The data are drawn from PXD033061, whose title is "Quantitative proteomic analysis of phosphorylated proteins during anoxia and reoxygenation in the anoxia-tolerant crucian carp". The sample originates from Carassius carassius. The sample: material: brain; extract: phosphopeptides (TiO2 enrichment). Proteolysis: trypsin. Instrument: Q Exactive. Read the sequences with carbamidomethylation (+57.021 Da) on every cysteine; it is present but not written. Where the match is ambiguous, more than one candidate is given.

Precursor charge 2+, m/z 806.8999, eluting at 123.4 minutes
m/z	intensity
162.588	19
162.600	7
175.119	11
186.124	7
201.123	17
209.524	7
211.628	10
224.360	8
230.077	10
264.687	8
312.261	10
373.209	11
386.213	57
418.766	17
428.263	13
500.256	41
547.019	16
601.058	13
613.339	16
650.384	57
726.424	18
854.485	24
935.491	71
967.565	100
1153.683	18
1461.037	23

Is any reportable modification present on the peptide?
No, there is none to report.

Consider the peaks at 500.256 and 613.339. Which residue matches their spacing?
A residue mass of 113.084, that of leucine or isoleucine (L/I), matches the observed gap of 113.083.

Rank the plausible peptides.
DNDDSVIQLLNPNR [99%]

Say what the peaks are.
175.119 [y1] | 230.077 [b2] | 386.213 [y3] | 500.256 [y4] | 613.339 [y5] | 726.424 [y6] | 854.485 [y7] | 967.565 [y8]

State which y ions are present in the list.
y1, y3, y4, y5, y6, y7 and y8.